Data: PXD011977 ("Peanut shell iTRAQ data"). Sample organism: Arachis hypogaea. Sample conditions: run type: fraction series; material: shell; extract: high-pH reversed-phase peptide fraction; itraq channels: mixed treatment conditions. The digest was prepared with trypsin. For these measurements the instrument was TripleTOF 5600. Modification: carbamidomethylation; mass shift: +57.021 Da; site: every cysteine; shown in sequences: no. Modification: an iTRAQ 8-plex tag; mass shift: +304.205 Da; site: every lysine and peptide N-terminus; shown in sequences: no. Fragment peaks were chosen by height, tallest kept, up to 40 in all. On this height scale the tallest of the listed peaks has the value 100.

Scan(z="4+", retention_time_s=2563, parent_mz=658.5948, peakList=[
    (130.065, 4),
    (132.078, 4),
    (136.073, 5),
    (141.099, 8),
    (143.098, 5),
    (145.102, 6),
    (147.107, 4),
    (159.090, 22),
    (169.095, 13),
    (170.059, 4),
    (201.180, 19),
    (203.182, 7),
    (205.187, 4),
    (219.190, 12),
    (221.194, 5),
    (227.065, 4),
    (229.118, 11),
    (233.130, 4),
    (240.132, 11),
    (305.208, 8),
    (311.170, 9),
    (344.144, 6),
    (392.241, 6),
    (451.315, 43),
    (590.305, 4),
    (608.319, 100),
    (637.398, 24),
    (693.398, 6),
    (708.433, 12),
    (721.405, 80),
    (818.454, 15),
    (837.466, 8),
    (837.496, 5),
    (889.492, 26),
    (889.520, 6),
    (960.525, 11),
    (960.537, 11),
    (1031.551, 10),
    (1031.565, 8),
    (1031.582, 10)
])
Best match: STDLPAAAVEDSSFVEAWK
Confidence in the match: 99%
Mods: only the fixed ones
Error: -7.1 ppm
Share of listed intensity explained: 71%
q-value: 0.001
Observed mass: 2630.350 Da
Termini: one end was not made by the enzyme
Marked peaks:
451.32: y1
637.40: y2
708.43: y3
837.47: y4
392.24: b1
608.32: b3
721.41: b4
818.45: b5
889.49: b6
960.53: b7
1031.57: b8
590.31: b3-H2O
229.12: int DL
240.13: int PAA
311.17: int PAAA
344.14: int VED
159.09: immonium W